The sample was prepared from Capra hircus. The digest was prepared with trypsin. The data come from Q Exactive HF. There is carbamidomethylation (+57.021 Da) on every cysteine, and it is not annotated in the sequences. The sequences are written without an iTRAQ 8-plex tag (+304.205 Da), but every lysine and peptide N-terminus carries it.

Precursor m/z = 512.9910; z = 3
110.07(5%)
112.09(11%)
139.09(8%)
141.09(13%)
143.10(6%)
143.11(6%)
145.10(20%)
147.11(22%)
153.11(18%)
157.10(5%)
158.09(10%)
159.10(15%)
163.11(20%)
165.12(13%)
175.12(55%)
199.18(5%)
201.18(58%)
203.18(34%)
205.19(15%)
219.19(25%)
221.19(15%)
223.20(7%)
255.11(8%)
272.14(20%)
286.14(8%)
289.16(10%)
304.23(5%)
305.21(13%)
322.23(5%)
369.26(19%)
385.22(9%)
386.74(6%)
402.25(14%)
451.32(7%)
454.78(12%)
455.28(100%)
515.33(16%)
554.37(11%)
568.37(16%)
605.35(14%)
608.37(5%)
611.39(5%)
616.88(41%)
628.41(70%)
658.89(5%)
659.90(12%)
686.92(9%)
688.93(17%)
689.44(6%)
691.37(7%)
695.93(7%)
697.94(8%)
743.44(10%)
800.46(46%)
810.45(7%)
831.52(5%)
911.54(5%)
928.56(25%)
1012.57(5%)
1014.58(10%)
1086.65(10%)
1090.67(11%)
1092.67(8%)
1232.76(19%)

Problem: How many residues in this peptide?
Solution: It has 8 residues.

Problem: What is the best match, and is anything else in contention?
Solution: KGDLLLNR, 0.99

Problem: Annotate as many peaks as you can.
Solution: 175.12 y1 | 289.16 y2 | 402.25 y3 | 515.33 y4 | 628.41 y5 | 743.44 y6 | 800.46 y7 | 369.26 b1++ | 455.28 b3++ | 568.37 b5++ | 158.09 y1-NH3 | 272.14 y2-NH3 | 385.22 y3-NH3 | 611.39 y5-NH3 | 286.14 int. GDL | 112.09 imm. R-NH3